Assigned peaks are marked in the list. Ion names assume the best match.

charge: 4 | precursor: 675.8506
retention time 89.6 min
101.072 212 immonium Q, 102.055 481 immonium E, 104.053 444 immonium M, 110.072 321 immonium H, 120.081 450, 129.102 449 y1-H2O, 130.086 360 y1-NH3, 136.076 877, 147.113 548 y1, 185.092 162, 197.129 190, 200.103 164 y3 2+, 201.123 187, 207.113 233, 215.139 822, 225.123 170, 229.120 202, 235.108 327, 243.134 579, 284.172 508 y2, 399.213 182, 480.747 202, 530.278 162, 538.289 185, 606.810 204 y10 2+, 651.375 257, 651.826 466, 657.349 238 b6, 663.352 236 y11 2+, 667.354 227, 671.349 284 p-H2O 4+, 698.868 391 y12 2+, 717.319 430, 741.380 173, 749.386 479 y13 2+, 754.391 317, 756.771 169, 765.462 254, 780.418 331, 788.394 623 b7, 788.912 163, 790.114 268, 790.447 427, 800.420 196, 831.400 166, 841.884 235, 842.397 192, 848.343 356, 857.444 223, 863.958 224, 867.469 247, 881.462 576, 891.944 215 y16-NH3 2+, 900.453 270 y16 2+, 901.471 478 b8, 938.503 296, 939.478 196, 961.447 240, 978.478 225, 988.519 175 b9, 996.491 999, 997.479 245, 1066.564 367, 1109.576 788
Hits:
  VQRAVCMLSNTTAIAEAW(ox)ARLDHK (prob. 0.65)
Precursor neutral mass: 2699.373 Da

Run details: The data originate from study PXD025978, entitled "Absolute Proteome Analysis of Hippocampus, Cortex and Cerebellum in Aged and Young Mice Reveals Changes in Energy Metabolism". Sample from Mus musculus. Recorded for this sample: strain: C57BL/10J; extract: SDS lysate, MED FASP LysC and trypsin digest. Enzyme used for proteolysis: trypsin. The instrument was Q Exactive HF, and the fragmentation method was HCD.